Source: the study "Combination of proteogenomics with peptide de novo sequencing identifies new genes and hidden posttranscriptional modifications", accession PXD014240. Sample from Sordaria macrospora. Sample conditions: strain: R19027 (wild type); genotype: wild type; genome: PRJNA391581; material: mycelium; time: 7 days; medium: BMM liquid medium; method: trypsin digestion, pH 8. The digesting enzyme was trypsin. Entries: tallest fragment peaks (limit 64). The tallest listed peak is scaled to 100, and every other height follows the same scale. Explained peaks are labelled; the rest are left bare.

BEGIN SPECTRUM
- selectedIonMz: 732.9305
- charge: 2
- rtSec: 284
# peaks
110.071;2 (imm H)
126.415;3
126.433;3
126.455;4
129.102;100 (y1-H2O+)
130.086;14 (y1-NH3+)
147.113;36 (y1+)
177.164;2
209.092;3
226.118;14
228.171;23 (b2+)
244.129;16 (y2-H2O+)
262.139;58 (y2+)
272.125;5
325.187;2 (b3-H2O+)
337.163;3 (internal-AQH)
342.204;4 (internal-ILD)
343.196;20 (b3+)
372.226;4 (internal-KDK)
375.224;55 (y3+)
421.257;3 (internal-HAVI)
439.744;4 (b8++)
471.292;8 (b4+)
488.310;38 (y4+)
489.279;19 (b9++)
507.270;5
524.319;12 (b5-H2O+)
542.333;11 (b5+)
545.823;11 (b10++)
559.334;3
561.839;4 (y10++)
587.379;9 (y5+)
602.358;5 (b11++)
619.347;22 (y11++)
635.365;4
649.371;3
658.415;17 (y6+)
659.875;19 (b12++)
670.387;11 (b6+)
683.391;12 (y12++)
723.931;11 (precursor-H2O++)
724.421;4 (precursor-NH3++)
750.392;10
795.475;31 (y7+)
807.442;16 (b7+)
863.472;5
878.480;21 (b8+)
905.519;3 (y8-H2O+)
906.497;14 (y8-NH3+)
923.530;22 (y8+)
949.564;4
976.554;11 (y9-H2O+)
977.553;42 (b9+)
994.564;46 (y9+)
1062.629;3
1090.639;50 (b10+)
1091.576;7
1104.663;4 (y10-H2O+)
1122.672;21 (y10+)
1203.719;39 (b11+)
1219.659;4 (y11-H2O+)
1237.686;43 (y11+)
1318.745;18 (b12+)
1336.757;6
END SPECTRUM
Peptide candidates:
  VKDKAQHAVILDK: 99%
Chemical formula: C65H113N19O19
Calculated mass: 1463.8460 Da
Precursor error: +0.3 ppm
Bond coverage: 12 of 12
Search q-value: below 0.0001
Source protein: 40S ribosomal protein S25 (SMACR_08177, A0A8S8ZLJ5)
Organism: Sordaria macrospora
Residues whose order the peaks leave open: none